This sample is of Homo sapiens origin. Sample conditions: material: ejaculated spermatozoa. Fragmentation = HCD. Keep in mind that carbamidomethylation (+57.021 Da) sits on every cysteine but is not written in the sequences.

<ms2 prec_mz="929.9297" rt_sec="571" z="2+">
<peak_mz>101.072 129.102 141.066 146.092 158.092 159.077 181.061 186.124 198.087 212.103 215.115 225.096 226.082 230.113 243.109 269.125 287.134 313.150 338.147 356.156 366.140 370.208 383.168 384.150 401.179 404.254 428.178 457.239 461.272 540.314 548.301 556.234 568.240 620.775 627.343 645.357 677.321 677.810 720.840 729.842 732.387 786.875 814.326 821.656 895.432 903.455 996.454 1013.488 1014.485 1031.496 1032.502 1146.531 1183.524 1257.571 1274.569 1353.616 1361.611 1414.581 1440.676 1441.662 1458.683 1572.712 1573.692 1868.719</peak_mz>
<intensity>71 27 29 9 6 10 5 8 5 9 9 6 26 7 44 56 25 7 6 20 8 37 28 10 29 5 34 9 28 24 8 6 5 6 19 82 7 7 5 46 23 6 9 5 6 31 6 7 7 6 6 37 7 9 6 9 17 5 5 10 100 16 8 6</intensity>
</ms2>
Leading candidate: GTQNPSQDQGNSPSGKGIS
How sure: 0.50
Other possibilities: GTQNPSQDQGNSPSGKGLS - 0.50
Mass alone cannot separate the I and L versions.
Observed mass: 1857.845 Da
Peak assignments, assuming the first:
- y4, 404.254
- y5, 461.272
- y6, 548.301
- y7, 645.357
- y8, 732.387
- y10, 903.455
- y11, 1031.496
- y12, 1146.531
- y14, 1361.611
- y15, 1458.683
- y15++, 729.842
- y16, 1572.712
- y16++, 786.875
- b2, 159.077
- b3, 287.134
- b4, 401.179
- y7-H2O, 627.343
- y11-H2O, 1013.488
- y11-NH3, 1014.485
- y13-NH3, 1257.571
- y15-H2O, 1440.676
- y15-NH3, 1441.662
- y15-H2O++, 720.840
- b2-H2O, 141.066
- b3-H2O, 269.125
- b4-H2O, 383.168
- b4-NH3, 384.150
- b6-NH3, 568.240
- int(GK), 186.124
- int(NP), 212.103
- int(QN-CO), 215.115
- int(TQ), 230.113
- int(QN), 243.109
- int(PSQ), 313.150
- int(GNSP), 356.156
- int(PSGK), 370.208
- int(PSQD), 428.178
- int(PSGKGI), 540.314
- int(PSQDQ), 556.234
- imm Q, 101.072
- y11 M+1, 1032.502